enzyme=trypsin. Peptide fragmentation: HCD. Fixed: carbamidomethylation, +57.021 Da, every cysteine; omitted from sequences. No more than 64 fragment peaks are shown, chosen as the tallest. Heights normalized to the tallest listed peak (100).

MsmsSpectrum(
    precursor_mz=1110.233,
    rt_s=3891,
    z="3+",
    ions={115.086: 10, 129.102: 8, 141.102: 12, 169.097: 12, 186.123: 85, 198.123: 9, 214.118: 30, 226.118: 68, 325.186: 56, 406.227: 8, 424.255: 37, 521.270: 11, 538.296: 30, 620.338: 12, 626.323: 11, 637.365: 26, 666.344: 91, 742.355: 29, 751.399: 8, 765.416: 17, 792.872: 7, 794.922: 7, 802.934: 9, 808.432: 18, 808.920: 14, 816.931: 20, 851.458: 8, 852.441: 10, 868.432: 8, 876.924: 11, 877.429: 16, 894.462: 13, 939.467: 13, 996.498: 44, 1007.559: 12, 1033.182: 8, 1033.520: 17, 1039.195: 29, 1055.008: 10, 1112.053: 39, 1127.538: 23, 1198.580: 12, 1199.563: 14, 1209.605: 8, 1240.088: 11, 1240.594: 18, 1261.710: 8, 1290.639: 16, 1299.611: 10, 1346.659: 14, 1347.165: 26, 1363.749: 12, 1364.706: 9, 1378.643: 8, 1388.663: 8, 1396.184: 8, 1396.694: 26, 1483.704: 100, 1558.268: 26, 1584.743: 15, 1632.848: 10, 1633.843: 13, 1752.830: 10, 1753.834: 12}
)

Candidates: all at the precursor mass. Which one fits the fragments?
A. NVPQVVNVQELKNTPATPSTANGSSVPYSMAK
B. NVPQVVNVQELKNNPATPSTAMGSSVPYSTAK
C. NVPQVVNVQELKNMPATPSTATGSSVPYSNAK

(B)

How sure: secure, 99%
Fragment annotation:
mz,ion
129.10,y1-H2O
141.10,int(PA-CO)
169.10,int(PA)
186.12,a2
198.12,int(PQ-CO)
214.12,b2
226.12,int(PQ)
325.19,int(VPQ)
406.23,y4
424.26,int(VPQV)
521.27,b5-NH3
538.30,b5
620.34,b6-NH3
637.37,b6
666.34,y6
742.36,y15^2
751.40,b7
765.42,y7
792.87,y16^2
852.44,y8
876.92,y18^2
877.43,y18^2 M+1
939.47,y9
996.50,y10
1039.20,y30^3
1055.01,y21^2
1127.54,y11
1198.58,y12
1240.09,y24^2
1240.59,y24^2 M+1
1299.61,y13
1346.66,y26^2
1347.17,y26^2 M+1
1396.18,y27^2
1396.69,y27^2 M+1
1483.70,y15
1558.27,y30^2
1584.74,y16
1752.83,y18
1753.83,y18 M+1